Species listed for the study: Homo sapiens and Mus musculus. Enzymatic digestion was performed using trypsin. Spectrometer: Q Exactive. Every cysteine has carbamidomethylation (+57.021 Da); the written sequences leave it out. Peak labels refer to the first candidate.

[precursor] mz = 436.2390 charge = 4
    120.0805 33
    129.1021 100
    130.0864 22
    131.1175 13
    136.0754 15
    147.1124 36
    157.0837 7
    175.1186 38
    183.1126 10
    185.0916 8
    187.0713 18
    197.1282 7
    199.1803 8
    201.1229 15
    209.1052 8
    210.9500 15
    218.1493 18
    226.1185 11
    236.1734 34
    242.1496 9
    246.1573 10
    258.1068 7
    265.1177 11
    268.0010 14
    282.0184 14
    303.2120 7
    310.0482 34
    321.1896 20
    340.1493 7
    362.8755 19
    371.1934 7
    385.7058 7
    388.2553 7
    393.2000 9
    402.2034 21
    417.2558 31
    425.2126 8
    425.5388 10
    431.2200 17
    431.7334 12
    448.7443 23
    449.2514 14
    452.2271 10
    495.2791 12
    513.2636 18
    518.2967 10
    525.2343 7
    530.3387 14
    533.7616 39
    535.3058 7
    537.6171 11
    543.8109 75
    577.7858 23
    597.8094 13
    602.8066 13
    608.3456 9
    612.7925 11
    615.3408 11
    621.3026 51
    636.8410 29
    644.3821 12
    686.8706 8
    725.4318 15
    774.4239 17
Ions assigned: 147.1124 (y1); 218.1493 (y2); 388.2553 (y4); 774.4239 (y7); 495.2791 (y9^2+); 543.8109 (y10^2+); 362.8755 (y10^3+); 636.8410 (y12^2+); 242.1496 (b2); 371.1934 (b3); 452.2271 (b12^3+); 129.1021 (y1-H2O); 130.0864 (y1-NH3); 201.1229 (y2-NH3); 431.7334 (prec-H2O^4+)
Proposed sequence: IQEVGEPSKEEKAVAK
Confidence: 0.99
Precursor mass error: +0.6 ppm
Backbone bonds with an ion: 9 of 15
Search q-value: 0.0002